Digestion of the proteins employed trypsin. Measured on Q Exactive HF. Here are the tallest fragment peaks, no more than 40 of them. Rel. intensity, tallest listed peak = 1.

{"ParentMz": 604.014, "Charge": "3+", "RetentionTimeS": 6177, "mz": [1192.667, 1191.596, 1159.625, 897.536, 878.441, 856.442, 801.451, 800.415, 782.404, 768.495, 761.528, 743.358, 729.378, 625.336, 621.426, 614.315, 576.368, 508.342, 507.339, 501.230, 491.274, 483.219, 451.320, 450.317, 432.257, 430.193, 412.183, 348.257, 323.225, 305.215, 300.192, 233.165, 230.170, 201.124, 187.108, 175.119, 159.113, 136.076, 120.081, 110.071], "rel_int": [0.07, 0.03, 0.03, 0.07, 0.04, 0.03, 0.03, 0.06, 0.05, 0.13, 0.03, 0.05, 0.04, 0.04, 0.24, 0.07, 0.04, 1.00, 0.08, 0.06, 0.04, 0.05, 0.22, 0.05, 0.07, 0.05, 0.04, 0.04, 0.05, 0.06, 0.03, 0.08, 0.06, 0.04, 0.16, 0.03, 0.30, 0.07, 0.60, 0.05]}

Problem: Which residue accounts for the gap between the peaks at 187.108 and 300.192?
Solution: The gap is 113.084, which matches leucine or isoleucine (L/I), residue mass 113.084.

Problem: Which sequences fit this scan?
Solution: SVISGGLDALEFIGK(+304.21) - near certain

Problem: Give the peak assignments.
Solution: y1 = 451.32; y2 = 508.34; y3 = 621.43; y4 = 768.50; y5 = 897.54; b2 = 187.11; b3 = 300.19; b8 = 729.38; b9 = 800.42; b9-H2O = 782.40; a2 = 159.11; int IS = 201.12; imm. F = 120.08; intact tag = 305.22

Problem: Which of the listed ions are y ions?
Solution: y1, y2, y3, y4 and y5.

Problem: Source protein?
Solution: Family with sequence similarity 114, member A2 (Fam114a2, A0ABK0LAK6), residues 166 to 180 (other genes whose proteins hold it: 1).

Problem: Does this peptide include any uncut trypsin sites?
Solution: None present.